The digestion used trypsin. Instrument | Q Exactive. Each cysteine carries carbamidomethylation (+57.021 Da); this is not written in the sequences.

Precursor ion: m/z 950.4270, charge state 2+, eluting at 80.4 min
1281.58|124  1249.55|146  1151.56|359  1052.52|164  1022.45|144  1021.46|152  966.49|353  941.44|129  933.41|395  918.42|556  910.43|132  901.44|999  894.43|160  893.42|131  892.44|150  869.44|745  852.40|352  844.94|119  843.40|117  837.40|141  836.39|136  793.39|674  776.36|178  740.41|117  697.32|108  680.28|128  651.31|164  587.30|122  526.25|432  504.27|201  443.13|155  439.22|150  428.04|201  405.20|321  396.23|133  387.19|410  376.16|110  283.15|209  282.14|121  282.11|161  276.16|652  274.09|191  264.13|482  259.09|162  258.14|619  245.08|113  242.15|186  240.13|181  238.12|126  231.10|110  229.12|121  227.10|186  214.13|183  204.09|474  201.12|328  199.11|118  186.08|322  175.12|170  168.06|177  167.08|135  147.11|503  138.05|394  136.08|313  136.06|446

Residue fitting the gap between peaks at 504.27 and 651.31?
gap=147.04; residue=methionine (M) with oxidation; residue mass=147.04

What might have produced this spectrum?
{"RGS[Phospho]IGENQVEVM[Oxidation]VEEK": "99%"}

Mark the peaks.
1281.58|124[?]  1249.55|146[b11]  1151.56|359[?]  1052.52|164[b10-H3PO4]  1022.45|144[?]  1021.46|152[b9]  966.49|353[?]  941.44|129[prec-H2O(2+)]  933.41|395[?]  918.42|556[?]  910.43|132[?]  901.44|999[prec-H3PO4(2+)]  894.43|160[?]  893.42|131[?]  892.44|150[?]  869.44|745[?]  852.40|352[?]  844.94|119[?]  843.40|117[?]  837.40|141[?]  836.39|136[?]  793.39|674[?]  776.36|178[?]  740.41|117[?]  697.32|108[?]  680.28|128[b6]  651.31|164[y5]  587.30|122[?]  526.25|432[?]  504.27|201[y4]  443.13|155[?]  439.22|150[?]  428.04|201[?]  405.20|321[y3]  396.23|133[b4-H3PO4]  387.19|410[y3-H2O]  376.16|110[?]  283.15|209[b3-H3PO4]  282.14|121[?]  282.11|161[?]  276.16|652[y2]  274.09|191[?]  264.13|482[?]  259.09|162[?]  258.14|619[y2-H2O]  245.08|113[?]  242.15|186[?]  240.13|181[?]  238.12|126[?]  231.10|110[?]  229.12|121[?]  227.10|186[?]  214.13|183[b2]  204.09|474[?]  201.12|328[?]  199.11|118[?]  186.08|322[?]  175.12|170[?]  168.06|177[?]  167.08|135[?]  147.11|503[y1]  138.05|394[?]  136.08|313[?]  136.06|446[?]

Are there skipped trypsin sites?
1; cleavage was missed after R1.